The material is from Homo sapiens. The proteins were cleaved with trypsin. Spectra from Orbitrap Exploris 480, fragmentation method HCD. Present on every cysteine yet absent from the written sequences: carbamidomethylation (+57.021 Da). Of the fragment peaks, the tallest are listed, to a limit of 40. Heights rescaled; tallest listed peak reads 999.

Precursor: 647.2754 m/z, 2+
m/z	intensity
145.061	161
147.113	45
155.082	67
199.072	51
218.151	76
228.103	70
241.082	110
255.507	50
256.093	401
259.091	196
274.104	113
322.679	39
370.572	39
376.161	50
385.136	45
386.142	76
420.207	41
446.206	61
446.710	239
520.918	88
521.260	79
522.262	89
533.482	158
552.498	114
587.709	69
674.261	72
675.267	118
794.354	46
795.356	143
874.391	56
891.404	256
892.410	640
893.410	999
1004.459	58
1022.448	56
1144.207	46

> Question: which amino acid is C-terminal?
Lysine, written K.

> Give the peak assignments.
y1 +K = 147.113, y2 +A = 218.151, y4 +SD = 420.207, y5 +T = 521.260, y8 +GSE = 794.354, y9 +P = 891.404, y9(2+) = 446.206, b2 +GS = 145.061, b3 +E = 274.104, y9-NH3 = 874.391, b3-H2O = 256.093, b4-H2O = 385.136

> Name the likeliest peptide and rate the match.
GSEEPGSETSDAK (confident)

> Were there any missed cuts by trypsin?
None present.

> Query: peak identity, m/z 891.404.
You are looking at y9 at m/z 891.404, which corresponds to the last 9 residues (PGSETSDAK), charge 1+.